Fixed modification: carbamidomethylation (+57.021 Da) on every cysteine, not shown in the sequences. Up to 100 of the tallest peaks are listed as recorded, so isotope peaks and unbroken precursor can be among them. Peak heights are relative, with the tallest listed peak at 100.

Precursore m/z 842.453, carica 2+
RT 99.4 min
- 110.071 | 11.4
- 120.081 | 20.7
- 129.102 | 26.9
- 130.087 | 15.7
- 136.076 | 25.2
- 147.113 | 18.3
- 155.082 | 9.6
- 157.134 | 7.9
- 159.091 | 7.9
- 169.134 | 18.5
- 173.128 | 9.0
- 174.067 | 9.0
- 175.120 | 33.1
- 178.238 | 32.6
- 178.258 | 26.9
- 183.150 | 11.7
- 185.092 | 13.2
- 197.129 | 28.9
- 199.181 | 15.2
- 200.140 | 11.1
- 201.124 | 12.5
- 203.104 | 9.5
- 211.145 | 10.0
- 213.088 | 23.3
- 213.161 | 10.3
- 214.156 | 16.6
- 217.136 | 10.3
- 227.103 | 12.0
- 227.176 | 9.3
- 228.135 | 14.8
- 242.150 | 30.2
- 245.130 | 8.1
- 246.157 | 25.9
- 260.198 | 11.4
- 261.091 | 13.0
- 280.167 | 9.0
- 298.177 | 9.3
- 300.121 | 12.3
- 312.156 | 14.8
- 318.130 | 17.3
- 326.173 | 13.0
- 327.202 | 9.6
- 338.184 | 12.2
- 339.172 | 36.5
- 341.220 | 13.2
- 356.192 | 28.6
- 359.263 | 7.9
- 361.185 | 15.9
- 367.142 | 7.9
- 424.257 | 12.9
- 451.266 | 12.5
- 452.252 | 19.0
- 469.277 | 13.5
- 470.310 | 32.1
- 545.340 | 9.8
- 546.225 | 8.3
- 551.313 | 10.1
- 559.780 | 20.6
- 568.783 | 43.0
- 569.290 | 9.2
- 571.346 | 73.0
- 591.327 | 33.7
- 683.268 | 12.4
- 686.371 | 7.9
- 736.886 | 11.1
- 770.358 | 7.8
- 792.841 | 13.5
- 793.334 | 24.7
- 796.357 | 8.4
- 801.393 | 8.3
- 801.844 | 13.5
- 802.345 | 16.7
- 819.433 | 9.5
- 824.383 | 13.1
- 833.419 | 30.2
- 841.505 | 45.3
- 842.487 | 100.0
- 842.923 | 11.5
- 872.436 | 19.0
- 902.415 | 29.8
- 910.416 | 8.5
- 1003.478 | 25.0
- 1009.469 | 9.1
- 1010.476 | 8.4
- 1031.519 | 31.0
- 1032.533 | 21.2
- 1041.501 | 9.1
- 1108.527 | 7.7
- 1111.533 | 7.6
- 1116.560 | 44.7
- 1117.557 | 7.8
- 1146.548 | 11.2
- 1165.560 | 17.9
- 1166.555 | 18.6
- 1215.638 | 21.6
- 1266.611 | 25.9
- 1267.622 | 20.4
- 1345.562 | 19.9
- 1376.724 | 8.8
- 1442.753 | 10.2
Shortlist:
1. QLNLVLMADDPDVLK	secure, 99%
Share of listed intensity explained: 27%
Bonds covered: 12 of 14
Protein: Corrinoid/iron-sulfur protein large subunit (acsC, Q07340)
Protein positions: 155-169
Precursor neutral mass: 1682.891 Da
Peptide ends: one end was not made by the enzyme
Annotation: y1-H2O 129.102, y1-NH3 130.087, y1 147.113, a2 214.156, b2 242.150, y2 260.198, internal-PDV 312.156, internal-NLV 327.202, b3-H2O 338.184, internal-LNL 341.220, b3 356.192, y3 359.263, b4-H2O 451.266, b4-NH3 452.252, b4 469.277, b5-NH3 551.313, y5 571.346, y6 686.371, y7 801.393, y8 872.436, y9 1003.478, y10 1116.560, y10 iso1 1117.557, y11 1215.638, y13 1442.753

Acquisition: The analysed material came from Moorella thermoacetica ATCC 39073. Sample conditions: strain: ATCC 39073. Proteins were proteolysed with trypsin. Fragment spectra were generated by HCD and measured on Orbitrap Fusion Lumos.